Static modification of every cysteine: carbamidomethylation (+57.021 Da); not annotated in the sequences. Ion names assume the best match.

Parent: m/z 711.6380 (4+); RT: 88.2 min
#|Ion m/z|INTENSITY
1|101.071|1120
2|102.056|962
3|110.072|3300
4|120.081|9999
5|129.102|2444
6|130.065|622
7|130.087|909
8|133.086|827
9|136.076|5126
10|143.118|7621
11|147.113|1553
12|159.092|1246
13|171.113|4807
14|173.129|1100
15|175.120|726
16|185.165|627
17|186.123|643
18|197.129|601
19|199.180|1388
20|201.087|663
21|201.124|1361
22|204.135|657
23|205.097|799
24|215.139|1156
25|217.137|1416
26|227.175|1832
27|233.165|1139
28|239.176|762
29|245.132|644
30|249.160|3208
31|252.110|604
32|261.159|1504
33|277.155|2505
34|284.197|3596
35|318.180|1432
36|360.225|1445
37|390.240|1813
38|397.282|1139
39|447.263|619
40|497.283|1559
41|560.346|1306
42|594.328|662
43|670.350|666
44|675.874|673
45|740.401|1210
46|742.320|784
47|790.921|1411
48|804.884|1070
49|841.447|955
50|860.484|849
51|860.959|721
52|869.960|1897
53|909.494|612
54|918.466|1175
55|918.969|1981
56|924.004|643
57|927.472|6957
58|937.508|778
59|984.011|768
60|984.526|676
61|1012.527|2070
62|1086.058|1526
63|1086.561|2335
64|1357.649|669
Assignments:
  102.056 immonium E
  110.072 immonium H
  120.081 immonium F
  129.102 y1-H2O
  130.087 y1-NH3
  136.076 immonium Y
  143.118 a2
  147.113 y1
  171.113 b2
  199.180 internal-LL-CO
  205.097 internal-FG
  227.175 internal-LL
  233.165 internal-IF-CO
  249.160 internal-LY-CO
  252.110 internal-HN
  261.159 internal-IF
  277.155 internal-LY
  284.197 b3
  318.180 internal-IFG
  360.225 y3
  390.240 internal-LLY
  397.282 b4
  497.283 y4
  560.346 b5
  675.874 y11++
  740.401 y12++
  790.921 y13++
  841.447 y14++
  860.959 y15-H2O++
  869.960 y15++
  918.466 y16-H2O++
  918.969 y16-H2O++ iso1
  927.472 y16++
  984.011 y17++
  1012.527 y18++
  1086.058 y19++
  1086.561 y19++ iso1
Suggested sequence: AVLLYIFGIN(deam)GTTEENLDRLIHNVK
Probability correct: 99%
Competing matches: none
Explained intensity: 79%
Cleavages seen: 16 of 24
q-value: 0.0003
Stretches of unproven order: A1-V2, E15-I21, N23-V24

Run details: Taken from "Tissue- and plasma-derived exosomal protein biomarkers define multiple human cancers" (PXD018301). Organisms in this study: Homo sapiens and Mus musculus. Sample conditions: strain: 4T1 (breast cancer cell line); material: exosomes from cell culture supernatant; extract: sequential ultracentrifugation, tryptic digest. Enzyme: trypsin. The fragmentation method was HCD.